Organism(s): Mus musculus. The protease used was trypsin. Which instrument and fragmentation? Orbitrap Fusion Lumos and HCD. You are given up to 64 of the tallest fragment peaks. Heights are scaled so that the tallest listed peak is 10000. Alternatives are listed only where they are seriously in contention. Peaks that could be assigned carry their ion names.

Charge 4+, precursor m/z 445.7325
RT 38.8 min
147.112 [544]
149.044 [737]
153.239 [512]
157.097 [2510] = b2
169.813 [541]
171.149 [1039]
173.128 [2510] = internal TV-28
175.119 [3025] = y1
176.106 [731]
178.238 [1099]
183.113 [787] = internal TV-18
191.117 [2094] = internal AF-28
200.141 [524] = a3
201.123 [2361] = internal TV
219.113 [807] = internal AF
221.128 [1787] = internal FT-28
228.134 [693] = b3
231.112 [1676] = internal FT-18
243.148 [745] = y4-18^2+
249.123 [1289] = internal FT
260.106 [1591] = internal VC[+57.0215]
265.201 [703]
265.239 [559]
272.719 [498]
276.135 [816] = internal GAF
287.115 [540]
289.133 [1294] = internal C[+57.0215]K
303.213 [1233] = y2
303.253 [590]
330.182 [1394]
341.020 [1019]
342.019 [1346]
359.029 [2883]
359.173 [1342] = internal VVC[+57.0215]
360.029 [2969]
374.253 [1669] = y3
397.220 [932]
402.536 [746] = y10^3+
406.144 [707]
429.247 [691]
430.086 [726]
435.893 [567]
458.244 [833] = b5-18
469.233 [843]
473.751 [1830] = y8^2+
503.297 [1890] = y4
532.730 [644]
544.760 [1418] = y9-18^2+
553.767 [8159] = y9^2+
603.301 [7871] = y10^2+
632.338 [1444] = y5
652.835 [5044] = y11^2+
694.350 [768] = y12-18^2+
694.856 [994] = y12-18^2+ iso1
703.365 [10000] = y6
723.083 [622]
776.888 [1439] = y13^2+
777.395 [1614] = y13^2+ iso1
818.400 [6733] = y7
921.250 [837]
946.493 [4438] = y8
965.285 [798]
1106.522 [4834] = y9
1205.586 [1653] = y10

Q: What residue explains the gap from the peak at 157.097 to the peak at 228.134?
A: A difference of 71.037 is observed; it matches alanine (A), residue mass 71.037.

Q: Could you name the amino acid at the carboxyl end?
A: R (arginine).

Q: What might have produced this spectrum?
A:
1) VGAFTVVC[+57.0215]KDAEEAKR, very high, 99%

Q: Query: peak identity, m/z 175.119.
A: What appears at m/z 175.119 is y1, namely the last residue (R), charge 1+.

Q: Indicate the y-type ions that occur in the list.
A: y1, y2, y3, y4, y5, y6, y7, y8, y9, y10, y11 and y13.